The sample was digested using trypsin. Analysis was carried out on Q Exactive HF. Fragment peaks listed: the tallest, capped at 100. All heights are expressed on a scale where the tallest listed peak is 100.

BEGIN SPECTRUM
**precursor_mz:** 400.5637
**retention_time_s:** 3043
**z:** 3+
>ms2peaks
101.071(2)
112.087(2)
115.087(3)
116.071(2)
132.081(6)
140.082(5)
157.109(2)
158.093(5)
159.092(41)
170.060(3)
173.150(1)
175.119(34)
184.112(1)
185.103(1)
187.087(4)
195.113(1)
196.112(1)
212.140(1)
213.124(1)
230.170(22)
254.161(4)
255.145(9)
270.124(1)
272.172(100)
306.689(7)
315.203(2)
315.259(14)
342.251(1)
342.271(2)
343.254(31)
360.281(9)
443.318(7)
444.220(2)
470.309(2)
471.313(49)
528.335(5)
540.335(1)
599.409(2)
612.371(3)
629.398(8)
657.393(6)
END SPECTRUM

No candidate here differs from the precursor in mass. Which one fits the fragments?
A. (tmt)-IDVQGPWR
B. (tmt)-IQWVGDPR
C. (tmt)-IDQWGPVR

(tmt)-IQWVGDPR, candidate B. Matched b and y ions per candidate: 2 for A, 6 for B and 2 for C.

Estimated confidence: very strong, 99%
What each peak is: 175.119 (y1) | 272.172 (y2) | 444.220 (y4) | 343.254 (b1) | 471.313 (b2) | 657.393 (b3) | 157.109 (y1-H2O) | 158.093 (y1-NH3) | 254.161 (y2-H2O) | 255.145 (y2-NH3) | 315.259 (a1) | 443.318 (a2) | 629.398 (a3) | 101.071 (immonium Q) | 112.087 (immonium R-NH3) | 159.092 (immonium W) | 230.170 (tag ion)